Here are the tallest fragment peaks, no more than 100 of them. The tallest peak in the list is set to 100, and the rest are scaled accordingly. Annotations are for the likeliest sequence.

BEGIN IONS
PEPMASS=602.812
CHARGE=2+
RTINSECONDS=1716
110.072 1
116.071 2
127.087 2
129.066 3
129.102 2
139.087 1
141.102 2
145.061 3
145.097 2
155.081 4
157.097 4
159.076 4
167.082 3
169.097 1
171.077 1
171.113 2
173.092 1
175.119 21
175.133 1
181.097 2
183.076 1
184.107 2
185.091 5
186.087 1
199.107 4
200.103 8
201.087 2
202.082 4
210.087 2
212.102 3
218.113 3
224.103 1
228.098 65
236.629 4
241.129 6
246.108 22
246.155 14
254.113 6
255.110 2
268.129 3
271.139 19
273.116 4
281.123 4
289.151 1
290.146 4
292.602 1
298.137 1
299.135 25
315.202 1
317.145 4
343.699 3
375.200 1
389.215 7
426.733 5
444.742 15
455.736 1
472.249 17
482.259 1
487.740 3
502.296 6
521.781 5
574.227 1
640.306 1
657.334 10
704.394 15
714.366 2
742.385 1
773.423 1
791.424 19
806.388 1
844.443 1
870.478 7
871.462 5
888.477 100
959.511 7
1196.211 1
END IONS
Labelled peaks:
- 141.102: int AP-CO
- 145.061: b2
- 145.097: int TA-CO
- 155.081: int TA-H2O
- 157.097: int PS-CO
- 159.076: int GT
- 167.082: int PS-H2O
- 169.097: int AP
- 173.092: int TA
- 175.119: y1
- 185.091: int PS
- 218.113: a3
- 228.098: b3-H2O
- 246.108: b3
- 273.116: y2-NH3
- 289.151: a4
- 290.146: y2
- 299.135: b4-H2O
- 317.145: b4
- 389.215: y3
- 444.742: y8++
- 502.296: y4
- 521.781: y10-H2O++
- 704.394: y6
- 791.424: y7
- 888.477: y8
- 959.511: y9
Best hit: SGTAPSTTLVDR, probability 0.99
PTMs: none
Formula: C49H85N15O20
Matched intensity: 67%
Protein match: Cep170-like protein (CEP170P1, Q96L14)
Position in protein: 55-66
Species: Homo sapiens
Precursor neutral mass: 1203.609 Da
Order not shown by the fragments: S1-G2

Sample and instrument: Sample species: Homo sapiens. The experiment used HCD for fragmentation.